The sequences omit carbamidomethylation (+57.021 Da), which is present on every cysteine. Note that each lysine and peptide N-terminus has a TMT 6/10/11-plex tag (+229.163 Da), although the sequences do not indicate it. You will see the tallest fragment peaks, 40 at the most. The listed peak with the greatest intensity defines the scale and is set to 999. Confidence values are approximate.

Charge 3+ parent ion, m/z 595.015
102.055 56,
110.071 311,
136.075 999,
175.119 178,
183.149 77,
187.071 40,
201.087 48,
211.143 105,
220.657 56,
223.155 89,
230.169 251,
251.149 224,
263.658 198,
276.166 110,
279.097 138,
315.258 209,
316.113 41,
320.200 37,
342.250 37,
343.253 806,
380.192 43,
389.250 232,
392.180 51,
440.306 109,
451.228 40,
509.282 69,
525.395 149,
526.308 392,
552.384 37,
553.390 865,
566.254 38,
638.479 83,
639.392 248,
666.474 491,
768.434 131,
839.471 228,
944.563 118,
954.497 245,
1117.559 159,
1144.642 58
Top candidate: IPLLYDAEIHLTR
Estimated confidence: 99%
Chemical formula: C80[13C]4H136N19[15N]O22 | Explained intensity: 98% | Bond coverage: 12 of 12 | Protein: Integrin alpha-2 (ITGA2, P17301) | Location: 930-942 | Taxon: Homo sapiens | Neutral mass: 1782.023 Da
Peak annotations:
immonium E	102.055
immonium H	110.071
immonium Y	136.075
y1	175.119
int(PL-CO)	183.149
int(DA)	187.071
int(AE)	201.087
int(PL)	211.143
int(IH-CO)	223.155
cleaved tag	230.169
int(IH)	251.149
y4++	263.658
y2	276.166
int(YD)	279.097
a1	315.258
int(DAE)	316.113
y5++	320.200
b1	343.253
int(EIH)	380.192
y3	389.250
int(LYD)	392.180
b2	440.306
int(AEIH)	451.228
y4-NH3	509.282
a3	525.395
y4	526.308
b3	553.390
a4	638.479
y5	639.392
b4	666.474
y6	768.434
y7	839.471
b6	944.563
y8	954.497
y9	1117.559
b8	1144.642

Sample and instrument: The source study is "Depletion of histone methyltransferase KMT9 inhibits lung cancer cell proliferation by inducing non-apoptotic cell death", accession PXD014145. The specimen is from Homo sapiens. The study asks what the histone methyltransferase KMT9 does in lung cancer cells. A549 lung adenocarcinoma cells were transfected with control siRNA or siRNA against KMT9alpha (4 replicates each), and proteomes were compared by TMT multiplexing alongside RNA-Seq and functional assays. The sample: strain: A549; material: cells; time: 3 days after transfection; medium: DMEM with 10% fetal calf serum; mixed conditions: siControl and siKMT9alpha knock-down, 4 replicates each. Digestion protease: trypsin. Instrument and fragmentation method: Q Exactive, HCD.